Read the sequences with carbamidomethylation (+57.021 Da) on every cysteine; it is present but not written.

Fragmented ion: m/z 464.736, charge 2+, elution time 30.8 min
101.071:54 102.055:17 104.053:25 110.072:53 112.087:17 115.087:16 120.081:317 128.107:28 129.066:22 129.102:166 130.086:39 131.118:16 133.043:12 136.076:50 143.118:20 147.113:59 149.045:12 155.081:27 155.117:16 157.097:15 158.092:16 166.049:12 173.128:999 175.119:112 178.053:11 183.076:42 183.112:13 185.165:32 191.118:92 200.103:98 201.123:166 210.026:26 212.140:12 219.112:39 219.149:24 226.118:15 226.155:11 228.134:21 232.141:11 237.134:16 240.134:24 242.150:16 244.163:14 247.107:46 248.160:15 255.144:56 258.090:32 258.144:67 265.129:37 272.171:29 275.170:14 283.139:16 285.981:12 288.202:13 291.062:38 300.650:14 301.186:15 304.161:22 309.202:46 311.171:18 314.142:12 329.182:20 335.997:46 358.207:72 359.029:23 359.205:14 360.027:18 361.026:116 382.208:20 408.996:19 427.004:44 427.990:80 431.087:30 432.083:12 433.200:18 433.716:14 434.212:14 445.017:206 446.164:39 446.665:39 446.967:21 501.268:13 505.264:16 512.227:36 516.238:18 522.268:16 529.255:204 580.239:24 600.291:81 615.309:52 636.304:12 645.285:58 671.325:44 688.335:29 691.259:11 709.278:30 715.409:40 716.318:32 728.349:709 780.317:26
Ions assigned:
- 101.071: GA-CO internal
- 112.087: immonium R-NH3
- 129.066: GA internal
- 129.102: VG-CO internal
- 133.043: immonium C(cam)
- 157.097: VG internal
- 158.092: y1-NH3
- 173.128: a2
- 175.119: y1
- 183.112: b2-H2O
- 200.103: GAA internal
- 201.123: b2
- 228.134: VGA internal
- 240.134: b3-H2O
- 255.144: y2-NH3
- 258.090: PC internal
- 258.144: b3
- 265.129: y4^2
- 272.171: y2
- 300.650: y5^2
- 301.186: a4
- 311.171: b4-H2O
- 329.182: b4
- 382.208: b5-H2O
- 512.227: y4-NH3
- 529.255: y4
- 600.291: y5
- 671.325: y6
- 728.349: y7
Top hit: TVGAAPCPR
ID confidence: 0.99
Other possibilities: none
Elemental formula: C38H65N13O12S
Share of listed intensity explained: 55%
Bonds covered: 6 of 8
Observed mass: 927.457 Da
Residues the ladder does not order: T1-V2, P6-C7

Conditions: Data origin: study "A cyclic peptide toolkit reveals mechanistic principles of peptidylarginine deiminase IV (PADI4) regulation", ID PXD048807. Organism(s): Mus musculus. Protein cleavage by trypsin. Mass spectrometer Q Exactive, fragmentation HCD.